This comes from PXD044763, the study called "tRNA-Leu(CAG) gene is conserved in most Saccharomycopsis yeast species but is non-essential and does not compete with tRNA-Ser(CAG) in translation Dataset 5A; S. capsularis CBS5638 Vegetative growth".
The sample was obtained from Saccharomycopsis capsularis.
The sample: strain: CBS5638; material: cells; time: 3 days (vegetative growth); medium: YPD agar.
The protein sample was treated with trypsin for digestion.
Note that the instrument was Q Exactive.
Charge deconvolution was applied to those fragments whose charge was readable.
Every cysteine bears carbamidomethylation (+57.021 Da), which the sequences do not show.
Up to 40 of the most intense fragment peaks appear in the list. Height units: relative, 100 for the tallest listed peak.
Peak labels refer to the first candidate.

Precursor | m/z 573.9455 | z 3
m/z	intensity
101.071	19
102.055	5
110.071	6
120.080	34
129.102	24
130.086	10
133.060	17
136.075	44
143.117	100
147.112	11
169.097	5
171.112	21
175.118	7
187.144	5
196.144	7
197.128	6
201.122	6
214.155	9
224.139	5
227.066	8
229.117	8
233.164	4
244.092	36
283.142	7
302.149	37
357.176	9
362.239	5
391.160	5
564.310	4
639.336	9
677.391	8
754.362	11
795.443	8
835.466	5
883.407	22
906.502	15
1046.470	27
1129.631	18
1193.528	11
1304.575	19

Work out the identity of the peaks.
147.112,y1
362.239,y3
639.336,y5
754.362,y6
883.407,y7
1046.470,y8
1193.528,y9
171.112,b2
129.102,y1-H2O
130.086,y1-NH3
1304.575,y10-NH3
143.117,a2
201.122,int. ID-CO
229.117,int. ID
244.092,int. DQ
357.176,int. IDQ
391.160,int. DQF
101.071,Imm-Q
102.055,Imm-E
120.080,Imm-F
136.075,Imm-Y

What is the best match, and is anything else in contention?
GLIDQFYEDYNSKK
Confidence: very high, 99%

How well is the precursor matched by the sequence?
The calculated m/z comes out at 573.9457, for an error of -0.3 ppm.

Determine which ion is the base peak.
The m/z 143.117 peak is a2, meaning the first 2 residues (GL), charge 1+, minus CO.

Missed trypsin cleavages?
Uncut after K13; total 1.